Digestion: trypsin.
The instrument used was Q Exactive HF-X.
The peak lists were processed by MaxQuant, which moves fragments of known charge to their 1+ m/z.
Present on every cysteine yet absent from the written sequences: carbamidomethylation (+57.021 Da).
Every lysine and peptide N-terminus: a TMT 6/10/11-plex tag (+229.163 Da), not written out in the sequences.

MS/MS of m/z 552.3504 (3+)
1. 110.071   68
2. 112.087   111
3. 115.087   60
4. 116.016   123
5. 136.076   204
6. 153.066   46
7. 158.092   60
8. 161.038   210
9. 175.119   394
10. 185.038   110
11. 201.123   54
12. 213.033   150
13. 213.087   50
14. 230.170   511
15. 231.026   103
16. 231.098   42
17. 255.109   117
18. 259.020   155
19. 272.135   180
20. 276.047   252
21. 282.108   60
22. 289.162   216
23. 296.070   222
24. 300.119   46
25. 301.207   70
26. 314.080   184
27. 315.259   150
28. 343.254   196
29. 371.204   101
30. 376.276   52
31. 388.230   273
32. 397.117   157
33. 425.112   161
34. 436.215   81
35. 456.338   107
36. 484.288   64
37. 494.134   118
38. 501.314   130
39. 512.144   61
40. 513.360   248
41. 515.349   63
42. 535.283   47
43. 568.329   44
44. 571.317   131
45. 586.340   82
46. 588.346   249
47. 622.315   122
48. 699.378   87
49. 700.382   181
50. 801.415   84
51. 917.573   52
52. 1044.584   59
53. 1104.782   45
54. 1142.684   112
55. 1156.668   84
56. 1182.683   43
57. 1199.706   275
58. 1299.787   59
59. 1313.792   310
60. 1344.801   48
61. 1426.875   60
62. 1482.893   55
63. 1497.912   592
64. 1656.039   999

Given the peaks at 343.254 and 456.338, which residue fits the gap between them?
Peak-to-peak difference 113.084; matches leucine or isoleucine (L/I), residue mass 113.084.

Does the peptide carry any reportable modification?
The answer is no.

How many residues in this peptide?
11 amino acid residues.

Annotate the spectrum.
{"230.170": "tag ion", "175.119": "y1", "1199.706": "y9", "513.360": "b3", "343.254": "b1", "315.259": "a1", "1142.684": "y8", "112.087": "immonium R-NH3", "456.338": "b2", "515.349": "y2-NH3", "158.092": "y1-NH3", "917.573": "y6", "1182.683": "y9-NH3"}

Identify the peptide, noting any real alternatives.
ILGPQGNTIKR
Confidence: very strong

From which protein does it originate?
KH domain-containing, RNA-binding, signal transduction-associated protein 1 (KHDRBS1, Q07666), residues 176 to 186.

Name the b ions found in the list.
b1, b2 and b3.